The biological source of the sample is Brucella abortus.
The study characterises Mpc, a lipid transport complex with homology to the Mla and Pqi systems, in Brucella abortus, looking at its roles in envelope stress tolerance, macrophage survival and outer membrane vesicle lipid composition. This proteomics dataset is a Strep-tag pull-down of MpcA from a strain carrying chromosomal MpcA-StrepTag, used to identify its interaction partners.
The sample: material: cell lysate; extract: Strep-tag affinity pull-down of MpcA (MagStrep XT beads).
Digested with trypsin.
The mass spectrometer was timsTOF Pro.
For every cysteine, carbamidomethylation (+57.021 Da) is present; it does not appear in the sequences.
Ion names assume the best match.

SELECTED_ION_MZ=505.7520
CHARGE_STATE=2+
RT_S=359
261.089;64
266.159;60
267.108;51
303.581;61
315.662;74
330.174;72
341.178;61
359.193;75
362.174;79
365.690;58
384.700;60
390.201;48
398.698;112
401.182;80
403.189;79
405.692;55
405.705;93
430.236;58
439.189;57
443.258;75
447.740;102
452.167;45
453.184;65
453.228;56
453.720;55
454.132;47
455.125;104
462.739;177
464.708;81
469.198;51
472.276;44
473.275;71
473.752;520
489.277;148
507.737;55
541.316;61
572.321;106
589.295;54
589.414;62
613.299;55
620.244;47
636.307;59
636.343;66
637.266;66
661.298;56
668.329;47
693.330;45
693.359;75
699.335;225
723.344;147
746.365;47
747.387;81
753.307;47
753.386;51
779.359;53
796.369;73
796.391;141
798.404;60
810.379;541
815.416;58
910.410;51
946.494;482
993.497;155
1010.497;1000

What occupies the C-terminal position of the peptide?
R = arginine.

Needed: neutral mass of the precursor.
From (m/z − 1.00728) × 2 we get 1009.489 Da.

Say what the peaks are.
489.277,y4
636.307,y5 +M(+15.99)
723.344,y6 +S
362.174,y6^2
810.379,y7 +S
405.692,y7^2
330.174,y6-CH4SO^2
453.228,y8-H2O^2
453.720,y8-NH3^2
473.752,prec-CH4SO^2
1010.497,prec

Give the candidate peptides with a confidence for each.
SLSSM(+15.99)KGER
Reliability: high